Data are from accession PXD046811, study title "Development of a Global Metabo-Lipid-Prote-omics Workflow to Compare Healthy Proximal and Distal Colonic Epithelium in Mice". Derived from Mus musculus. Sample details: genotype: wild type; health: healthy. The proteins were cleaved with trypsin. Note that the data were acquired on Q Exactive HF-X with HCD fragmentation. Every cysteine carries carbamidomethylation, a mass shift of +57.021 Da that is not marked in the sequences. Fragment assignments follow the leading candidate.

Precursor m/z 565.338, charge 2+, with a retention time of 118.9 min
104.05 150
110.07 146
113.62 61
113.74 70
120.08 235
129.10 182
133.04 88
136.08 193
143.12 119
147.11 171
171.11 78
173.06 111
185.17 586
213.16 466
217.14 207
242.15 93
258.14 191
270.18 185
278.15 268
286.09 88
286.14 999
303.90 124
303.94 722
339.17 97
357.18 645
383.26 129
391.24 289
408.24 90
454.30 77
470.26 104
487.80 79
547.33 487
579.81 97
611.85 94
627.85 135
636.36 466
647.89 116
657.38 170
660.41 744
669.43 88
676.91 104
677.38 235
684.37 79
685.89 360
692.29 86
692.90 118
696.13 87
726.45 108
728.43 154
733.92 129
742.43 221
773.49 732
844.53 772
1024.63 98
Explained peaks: y1+ (147.11) | y2+ (278.15) | y3+ (391.24) | y5+ (547.33) | y6+ (660.41) | y7+ (773.49) | y8+ (844.53) | b2+ (173.06) | b3+ (286.14) | b4+ (357.18) | b5+ (470.26) | y1-H2O+ (129.10) | b4-H2O+ (339.17) | a3+ (258.14) | internal-GL-CO (143.12) | internal-GL (171.11) | internal-VL-CO (185.17) | internal-VL (213.16) | internal-GLA (242.15) | internal-LGV (270.18) | internal-ILGV (383.26) | M immonium (104.05)
Best hit: DGLAILGVLMK (near certain, 99%)
Formula: C51H92N12O14S
Precursor neutral mass: 1128.661 Da
Order not shown by the fragments: D1-G2, G7-V8